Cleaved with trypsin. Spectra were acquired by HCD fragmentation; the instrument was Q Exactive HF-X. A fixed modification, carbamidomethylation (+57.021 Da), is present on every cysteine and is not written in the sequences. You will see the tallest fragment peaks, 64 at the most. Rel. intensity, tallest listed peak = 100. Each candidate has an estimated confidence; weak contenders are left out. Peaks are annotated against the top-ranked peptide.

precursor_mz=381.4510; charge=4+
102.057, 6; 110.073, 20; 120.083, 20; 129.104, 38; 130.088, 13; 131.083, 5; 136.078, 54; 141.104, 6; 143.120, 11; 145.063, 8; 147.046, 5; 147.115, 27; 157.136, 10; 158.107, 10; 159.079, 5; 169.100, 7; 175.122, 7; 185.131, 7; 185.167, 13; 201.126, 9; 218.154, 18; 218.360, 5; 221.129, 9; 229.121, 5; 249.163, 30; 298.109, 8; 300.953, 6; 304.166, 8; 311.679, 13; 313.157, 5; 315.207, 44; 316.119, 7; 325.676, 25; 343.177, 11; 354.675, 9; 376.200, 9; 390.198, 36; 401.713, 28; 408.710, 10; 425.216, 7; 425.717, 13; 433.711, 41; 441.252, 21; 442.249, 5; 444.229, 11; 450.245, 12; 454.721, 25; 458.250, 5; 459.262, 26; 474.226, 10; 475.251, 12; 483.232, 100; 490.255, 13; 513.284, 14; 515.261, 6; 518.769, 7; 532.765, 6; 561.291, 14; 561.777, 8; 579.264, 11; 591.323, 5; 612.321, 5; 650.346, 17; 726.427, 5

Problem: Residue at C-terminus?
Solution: K (lysine).

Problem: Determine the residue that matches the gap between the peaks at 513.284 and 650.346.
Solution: The distance between the peaks is 137.062, which fits the residue mass of histidine (H), 137.059.

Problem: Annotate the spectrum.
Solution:
E immonium	102.057
H immonium	110.073
y1-H2O	129.104
y1-NH3	130.088
PA-CO internal	141.104
GS internal	145.063
y1	147.115
y3^2+	158.107
PA internal	169.100
y2-NH3	201.126
y2	218.154
y5-H2O^2+	221.129
DL internal	229.121
EEG-H2O internal	298.109
GSPA internal	313.157
y3	315.207
EEG internal	316.119
b6^2+	325.676
b3	343.177
b7^2+	390.198
y5-H2O	441.252
b8^2+	454.721
y5	459.262
b9-H2O^2+	474.226
b9^2+	483.232
b5	513.284
b10^2+	532.765
b6	650.346

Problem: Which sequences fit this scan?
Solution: RADLGHEEGVGSPAK (confidence 99%)

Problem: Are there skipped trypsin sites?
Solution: 1, located after R1.

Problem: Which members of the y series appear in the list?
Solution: y1, y2, y3 and y5.